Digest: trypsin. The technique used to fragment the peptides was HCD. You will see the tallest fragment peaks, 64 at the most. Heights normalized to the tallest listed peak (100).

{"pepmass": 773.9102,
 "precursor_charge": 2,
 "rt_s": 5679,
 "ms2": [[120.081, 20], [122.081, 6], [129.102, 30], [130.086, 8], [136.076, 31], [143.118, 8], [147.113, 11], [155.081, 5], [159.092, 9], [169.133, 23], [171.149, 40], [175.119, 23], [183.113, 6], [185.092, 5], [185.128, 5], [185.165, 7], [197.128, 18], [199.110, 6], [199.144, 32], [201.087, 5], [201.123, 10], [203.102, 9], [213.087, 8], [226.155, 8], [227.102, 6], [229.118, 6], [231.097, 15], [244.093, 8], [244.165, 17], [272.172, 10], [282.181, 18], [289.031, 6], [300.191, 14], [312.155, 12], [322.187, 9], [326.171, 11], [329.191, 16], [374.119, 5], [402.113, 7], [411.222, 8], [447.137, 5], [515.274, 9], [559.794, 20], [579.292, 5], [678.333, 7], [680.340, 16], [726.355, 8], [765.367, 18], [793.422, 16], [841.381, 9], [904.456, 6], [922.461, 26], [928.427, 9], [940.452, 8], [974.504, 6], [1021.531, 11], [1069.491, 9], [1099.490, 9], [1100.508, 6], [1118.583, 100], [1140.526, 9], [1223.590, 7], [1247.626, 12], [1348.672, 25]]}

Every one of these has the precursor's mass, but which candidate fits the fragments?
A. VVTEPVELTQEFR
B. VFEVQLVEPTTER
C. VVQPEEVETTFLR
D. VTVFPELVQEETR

A
Matched fragment ions of the b and y series: 13 for A, 1 for B, 3 for C and 4 for D.

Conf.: 99%
Matched peaks:
120.081 immonium F
169.133 internal PV-CO
171.149 a(2)
175.119 y(1)
183.113 internal VT-H2O
197.128 internal PV
199.144 b(2)
201.123 internal VT
203.102 internal TE-CO
213.087 internal TE-H2O
227.102 internal EP
229.118 internal VE
231.097 internal TE
282.181 b(3)-H2O
300.191 b(3)
322.187 y(2)
326.171 internal EPV
411.222 b(4)-H2O
559.794 y(9)²⁺
579.292 y(4)
680.340 y(5)
793.422 y(6)
904.456 y(7)-H2O
922.461 y(7)
1021.531 y(8)
1118.583 y(9)
1247.626 y(10)
1348.672 y(11)